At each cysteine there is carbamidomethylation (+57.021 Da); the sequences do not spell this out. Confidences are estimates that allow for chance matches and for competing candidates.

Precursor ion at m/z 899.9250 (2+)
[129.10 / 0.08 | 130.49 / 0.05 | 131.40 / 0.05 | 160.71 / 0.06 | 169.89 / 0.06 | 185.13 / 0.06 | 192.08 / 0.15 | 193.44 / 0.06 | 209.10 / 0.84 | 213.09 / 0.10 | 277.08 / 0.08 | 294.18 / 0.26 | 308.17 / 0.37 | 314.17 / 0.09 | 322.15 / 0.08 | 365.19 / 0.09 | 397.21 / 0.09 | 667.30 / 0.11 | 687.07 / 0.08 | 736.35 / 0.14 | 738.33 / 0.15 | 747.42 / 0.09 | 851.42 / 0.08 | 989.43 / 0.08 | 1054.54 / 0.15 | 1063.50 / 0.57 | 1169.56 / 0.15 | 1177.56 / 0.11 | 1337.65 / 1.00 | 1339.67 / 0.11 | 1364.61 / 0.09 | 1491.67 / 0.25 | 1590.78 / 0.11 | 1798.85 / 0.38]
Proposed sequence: AHVGAWNPDLAEEDFK [99%]
Modified residues: none | Chemical formula: C81H115N21O26 | Monoisotopic mass: 1797.8322 Da | Explained intensity: 60% | Bonds covered: 9 of 15 | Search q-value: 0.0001 | Taxon: Trichoplusia ni | Neutral mass: 1797.835 Da | Stretches of unproven order: A1-H2, A5-W6, P8-D9, E12-D14, F15-K16
Fragment matches: 294.18 is y_2 +FK, 667.30 is y_5 +EED, 738.33 is y_6 +A, 851.42 is y_7 +L, 1063.50 is y_9 +PD, 1177.56 is y_10 +N, 1491.67 is y_13 +GAW, 209.10 is b_2 +AH, 308.17 is b_3 +V, 365.19 is b_4 +G, 736.35 is b_7 +AWN, 129.10 is y_1-H2O, 1798.85 is parent, 213.09 is int(PD), 314.17 is int(LAE), 397.21 is int(PDLA)

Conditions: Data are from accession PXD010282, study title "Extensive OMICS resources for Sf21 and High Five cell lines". Organisms in this study: Spodoptera frugiperda and Trichoplusia ni. Experimental condition: strain: High Five; material: cells; extract: tryptic peptides, high pH reversed-phase prefractionated; method: MaxQuant Andromeda peak list, HCD FTMS. Protease used: trypsin. Fragment peaks have been charge-reduced to 1+ wherever their charge could be determined.